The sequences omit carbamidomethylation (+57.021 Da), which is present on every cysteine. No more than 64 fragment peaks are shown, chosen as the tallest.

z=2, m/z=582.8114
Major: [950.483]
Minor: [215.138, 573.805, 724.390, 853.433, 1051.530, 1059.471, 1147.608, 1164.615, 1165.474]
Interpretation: ITPEEAK[hydroxyisobutyryl]YK
Posterior probability: 80%
Alternatives: another sequence or form (20%)
Neutral mass: 1163.608 Da
Fragment matches: y7 950.48 | precursor 1164.62 | y8 1051.53 | y6 853.43 | y5 724.39 | precursor-H2O 2+ 573.81 | b2 215.14

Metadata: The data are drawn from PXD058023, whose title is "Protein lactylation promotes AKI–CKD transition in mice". The sample was taken from Mus musculus. Recorded for this sample: material: kidney. For digestion, trypsin was used. Acquisition instrument: timsTOF Pro. Charge deconvolution was applied to those fragments whose charge was readable.